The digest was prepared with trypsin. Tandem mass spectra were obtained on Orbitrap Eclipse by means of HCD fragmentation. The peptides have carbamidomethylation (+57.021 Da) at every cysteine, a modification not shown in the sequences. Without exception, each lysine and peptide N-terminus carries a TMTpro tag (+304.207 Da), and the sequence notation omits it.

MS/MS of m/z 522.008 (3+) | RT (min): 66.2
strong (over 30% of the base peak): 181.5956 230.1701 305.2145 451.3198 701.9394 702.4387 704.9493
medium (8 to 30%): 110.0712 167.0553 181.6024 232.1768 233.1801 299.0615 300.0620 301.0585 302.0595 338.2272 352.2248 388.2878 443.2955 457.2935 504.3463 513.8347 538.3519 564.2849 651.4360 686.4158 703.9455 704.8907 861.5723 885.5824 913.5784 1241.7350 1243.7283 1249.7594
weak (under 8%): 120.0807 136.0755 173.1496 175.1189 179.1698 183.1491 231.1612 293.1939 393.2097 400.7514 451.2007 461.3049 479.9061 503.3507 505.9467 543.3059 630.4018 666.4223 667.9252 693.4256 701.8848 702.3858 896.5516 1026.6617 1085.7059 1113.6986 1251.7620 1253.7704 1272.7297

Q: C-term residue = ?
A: Residue: lysine (K).

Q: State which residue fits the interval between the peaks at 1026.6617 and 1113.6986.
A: The peaks are 87.0369 apart, matching serine (S) with residue mass 87.0320.

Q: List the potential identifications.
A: RLEPIISK
Confidence: 0.99

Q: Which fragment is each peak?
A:
231.1612 → b1++
305.2145 → whole tag
352.2248 → b3++
400.7514 → b4++
451.3198 → y1+
457.2935 → b5++
513.8347 → b6++
538.3519 → y2+
651.4360 → y3+
686.4158 → b3-NH3+
861.5723 → y5+
885.5824 → a5+
896.5516 → b5-NH3+
913.5784 → b5+
1026.6617 → b6+
1085.7059 → a7+
1113.6986 → b7+

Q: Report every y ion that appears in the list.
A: y1, y2, y3 and y5.

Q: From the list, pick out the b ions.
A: b1, b3, b4, b5, b6 and b7.